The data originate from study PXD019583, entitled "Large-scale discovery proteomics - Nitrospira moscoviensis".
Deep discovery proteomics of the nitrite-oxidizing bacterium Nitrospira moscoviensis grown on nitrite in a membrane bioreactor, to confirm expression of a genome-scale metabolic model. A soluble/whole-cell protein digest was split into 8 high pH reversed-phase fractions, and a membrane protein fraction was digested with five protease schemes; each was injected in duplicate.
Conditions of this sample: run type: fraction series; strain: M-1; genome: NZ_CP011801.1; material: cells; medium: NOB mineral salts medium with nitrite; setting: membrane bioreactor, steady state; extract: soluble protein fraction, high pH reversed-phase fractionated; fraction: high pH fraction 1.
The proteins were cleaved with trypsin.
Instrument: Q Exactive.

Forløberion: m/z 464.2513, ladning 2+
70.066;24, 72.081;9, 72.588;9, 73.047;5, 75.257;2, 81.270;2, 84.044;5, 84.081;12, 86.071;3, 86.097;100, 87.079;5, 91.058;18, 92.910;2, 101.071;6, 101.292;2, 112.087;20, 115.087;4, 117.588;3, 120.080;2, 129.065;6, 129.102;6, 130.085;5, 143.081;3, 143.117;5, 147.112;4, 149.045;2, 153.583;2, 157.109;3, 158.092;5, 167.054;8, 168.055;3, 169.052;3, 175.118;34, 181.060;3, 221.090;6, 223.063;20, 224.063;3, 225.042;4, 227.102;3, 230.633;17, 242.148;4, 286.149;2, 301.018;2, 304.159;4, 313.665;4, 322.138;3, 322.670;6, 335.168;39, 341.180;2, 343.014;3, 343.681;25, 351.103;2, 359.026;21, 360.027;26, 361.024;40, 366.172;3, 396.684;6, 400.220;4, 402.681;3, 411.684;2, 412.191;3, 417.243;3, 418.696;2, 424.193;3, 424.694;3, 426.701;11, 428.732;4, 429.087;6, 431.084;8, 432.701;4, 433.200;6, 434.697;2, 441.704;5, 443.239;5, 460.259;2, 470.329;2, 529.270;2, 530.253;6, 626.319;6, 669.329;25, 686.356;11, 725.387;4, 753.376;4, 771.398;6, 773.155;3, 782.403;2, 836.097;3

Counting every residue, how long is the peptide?
It contains 8 residues.

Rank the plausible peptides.
* AGLPERER (confidence 98%)

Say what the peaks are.
y1 = 175.118 | y2 = 304.159 | y3 = 460.259 | y5 = 686.356 | y5++ = 343.681 | y6++ = 400.220 | y7++ = 428.732 | b2 = 129.065 | b3 = 242.148 | b7 = 753.376 | y1-H2O = 157.109 | y1-NH3 = 158.092 | y2-H2O = 286.149 | y3-NH3 = 443.239 | y5-NH3 = 669.329 | y5-NH3++ = 335.168 | y6-NH3 = 782.403 | a2 = 101.071 | a7 = 725.387 | internal PE = 227.102 | immonium P = 70.066 | immonium E-H2O = 84.044 | immonium L/I = 86.097 | immonium R-NH3 = 112.087

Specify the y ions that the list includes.
y1, y2, y3, y5, y6 and y7.